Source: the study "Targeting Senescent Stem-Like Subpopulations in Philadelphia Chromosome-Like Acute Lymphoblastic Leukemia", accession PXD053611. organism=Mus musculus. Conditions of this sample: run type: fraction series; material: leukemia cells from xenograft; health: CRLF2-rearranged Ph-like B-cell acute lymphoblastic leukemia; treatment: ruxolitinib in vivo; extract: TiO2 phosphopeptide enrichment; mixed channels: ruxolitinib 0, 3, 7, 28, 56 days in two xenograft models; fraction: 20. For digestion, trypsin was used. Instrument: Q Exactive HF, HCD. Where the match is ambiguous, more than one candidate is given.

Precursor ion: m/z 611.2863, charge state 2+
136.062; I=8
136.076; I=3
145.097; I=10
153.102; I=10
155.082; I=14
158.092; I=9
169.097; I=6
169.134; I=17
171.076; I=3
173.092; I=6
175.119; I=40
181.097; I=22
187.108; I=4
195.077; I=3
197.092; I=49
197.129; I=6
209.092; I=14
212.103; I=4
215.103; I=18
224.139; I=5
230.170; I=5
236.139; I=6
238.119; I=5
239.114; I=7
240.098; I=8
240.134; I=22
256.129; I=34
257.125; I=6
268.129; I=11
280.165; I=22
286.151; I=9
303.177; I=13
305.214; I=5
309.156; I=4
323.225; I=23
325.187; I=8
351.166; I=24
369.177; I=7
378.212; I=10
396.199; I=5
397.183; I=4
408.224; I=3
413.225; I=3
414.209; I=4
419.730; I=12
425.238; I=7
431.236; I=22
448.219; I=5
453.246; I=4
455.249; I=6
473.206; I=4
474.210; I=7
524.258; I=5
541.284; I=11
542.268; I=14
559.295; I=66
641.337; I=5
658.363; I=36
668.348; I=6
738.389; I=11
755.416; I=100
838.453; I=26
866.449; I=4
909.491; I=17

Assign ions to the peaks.
- y1, 175.119
- y2, 303.177
- y3, 431.236
- y4, 559.295
- y5, 658.363
- y6, 755.416
- y6^2, 378.212
- b2, 215.103
- y1-17, 158.092
- y2-17, 286.151
- y3-18, 413.225
- y3-17, 414.209
- y4-18, 541.284
- y4-17, 542.268
- y5-17, 641.337
- y6-17, 738.389
- y7-98, 838.453
- y7-98^2, 419.730
- y8-98, 909.491
- y8-98^2, 455.249
- b2-18, 197.092
- b3-18, 268.129
- b4-98, 369.177
- a2, 187.108
- internal-TA-28, 145.097
- internal-TA-18, 155.082
- internal-PV-28, 169.134
- internal-TA, 173.092
- internal-PV, 197.129
- internal-QQ, 257.125
- internal-PVQ, 325.187
- internal-PVQQ, 453.246

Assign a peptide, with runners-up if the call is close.
(ac)-ATAT(ph)PVQQQR
Assignment confidence: 99%

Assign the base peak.
m/z 755.416 represents y6, namely the last 6 residues (PVQQQR), charge 1+.

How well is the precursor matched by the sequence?
By calculation the m/z is 611.2848, which means an error of +2.4 ppm.

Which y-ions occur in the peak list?
y1, y2, y3, y4, y5 and y6.

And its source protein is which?
Lamin-B1 (Lmnb1, P14733), residues 2 to 11.